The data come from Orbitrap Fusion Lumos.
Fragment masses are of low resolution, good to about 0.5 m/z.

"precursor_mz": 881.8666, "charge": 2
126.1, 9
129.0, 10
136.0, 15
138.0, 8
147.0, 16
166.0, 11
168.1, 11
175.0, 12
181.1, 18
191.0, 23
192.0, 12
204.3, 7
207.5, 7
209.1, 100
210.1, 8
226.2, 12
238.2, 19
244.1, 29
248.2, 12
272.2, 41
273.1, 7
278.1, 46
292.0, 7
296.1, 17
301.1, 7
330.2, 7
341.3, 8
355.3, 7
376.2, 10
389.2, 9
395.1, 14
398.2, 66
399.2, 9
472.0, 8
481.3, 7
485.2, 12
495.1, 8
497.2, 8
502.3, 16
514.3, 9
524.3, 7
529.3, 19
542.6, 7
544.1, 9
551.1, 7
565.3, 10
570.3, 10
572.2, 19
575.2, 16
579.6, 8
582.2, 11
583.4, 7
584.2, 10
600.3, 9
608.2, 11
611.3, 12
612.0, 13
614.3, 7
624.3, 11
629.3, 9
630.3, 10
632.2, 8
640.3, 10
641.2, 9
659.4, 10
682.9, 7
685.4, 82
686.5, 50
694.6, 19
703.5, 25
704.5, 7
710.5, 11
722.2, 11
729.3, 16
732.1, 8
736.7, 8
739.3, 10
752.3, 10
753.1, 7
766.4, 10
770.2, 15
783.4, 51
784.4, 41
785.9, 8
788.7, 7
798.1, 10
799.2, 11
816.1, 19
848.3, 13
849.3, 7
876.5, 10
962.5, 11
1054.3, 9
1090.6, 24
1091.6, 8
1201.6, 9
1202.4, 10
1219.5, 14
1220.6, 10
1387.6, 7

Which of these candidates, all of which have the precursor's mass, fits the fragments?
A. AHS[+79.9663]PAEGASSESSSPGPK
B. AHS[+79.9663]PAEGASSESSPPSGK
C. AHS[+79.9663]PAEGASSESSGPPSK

A, AHS[+79.9663]PAEGASSESSSPGPK.

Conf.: near certain
Interpreted peaks: [(147.0, "y1"), (244.1, "y2"), (301.1, "y3"), (398.2, "y4"), (485.2, "y5"), (572.2, "y6"), (659.4, "y7"), (962.5, "y10"), (1090.6, "y12"), (1219.5, "y13"), (1387.6, "y15"), (209.1, "b2"), (376.2, "b3"), (544.1, "b5"), (129.0, "y1-H2O"), (226.2, "y2-H2O"), (685.4, "y15-H2O²⁺"), (191.0, "b2-H2O"), (278.1, "b3-H3PO4"), (575.2, "b6-H3PO4"), (632.2, "b7-H3PO4"), (682.9, "b15-H3PO4²⁺"), (181.1, "a2"), (399.2, "y4+i"), (1091.6, "y12+i"), (1220.6, "y13+i")]